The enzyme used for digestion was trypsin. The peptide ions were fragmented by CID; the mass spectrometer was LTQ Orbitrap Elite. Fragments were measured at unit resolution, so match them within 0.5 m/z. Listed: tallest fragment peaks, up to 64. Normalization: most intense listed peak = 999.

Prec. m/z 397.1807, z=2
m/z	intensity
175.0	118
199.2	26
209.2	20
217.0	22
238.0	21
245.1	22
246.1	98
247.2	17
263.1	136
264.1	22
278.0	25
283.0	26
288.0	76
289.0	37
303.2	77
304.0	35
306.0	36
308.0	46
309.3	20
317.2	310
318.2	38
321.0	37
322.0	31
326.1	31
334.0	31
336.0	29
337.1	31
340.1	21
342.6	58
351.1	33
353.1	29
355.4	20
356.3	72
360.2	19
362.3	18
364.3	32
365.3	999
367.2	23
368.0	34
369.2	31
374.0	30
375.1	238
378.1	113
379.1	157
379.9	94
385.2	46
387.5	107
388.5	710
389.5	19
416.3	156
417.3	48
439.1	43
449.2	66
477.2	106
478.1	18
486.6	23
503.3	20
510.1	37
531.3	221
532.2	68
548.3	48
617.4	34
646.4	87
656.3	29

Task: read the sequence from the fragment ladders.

The precursor sits at m/z 397.1807 with charge 2+, so the neutral mass is 792.347 Da.

y-ion ladder, read starting at the C-terminus, from H2O plus a proton (19.018):
y1 175.0: +156.0 = R
y2 246.1: +71.1 = A
y3 317.2: +71.1 = A
y4 416.3: +99.1 = V
y5 531.3: +115.0 = D
y6 646.4: +115.1 = D
Going from the last y ion to the whole peptide (MH+): 147.0 = possibly F, or M(+15.99)

From a start of one proton (1.007), the b ions read from the N-terminal end:
b2 263.1: +262.1 = possibly D + F, or D + M(+15.99), or M + M, or V + Y
b3 378.1: +115.0 = D
b4 477.2: +99.1 = V
b5 548.3: +71.1 = A
Mass difference, last b ion to MH+ minus H2O: 227.0 = possibly A + R, or K/Q + V, or L/I + N

That gives [147.0 Da]DDVAAR; these steps do not settle the rest.

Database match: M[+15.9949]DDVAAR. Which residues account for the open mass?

The gap of 147.0 is M[+15.9949], calculated 147.035.
Whole peptide: calculated 792.344 Da, measured 792.347.

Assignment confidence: 99%
Peaks accounted for: y1+ 175.0, b2-H2O+ 245.1, y2+ 246.1, b2+ 263.1, y3+ 317.2, b3+ 378.1, precursor-H2O++ 388.5, y4+ 416.3, y4+ M+1 417.3, b4+ 477.2, b4+ M+1 478.1, y5+ 531.3, y5+ M+1 532.2, b5+ 548.3, y6+ 646.4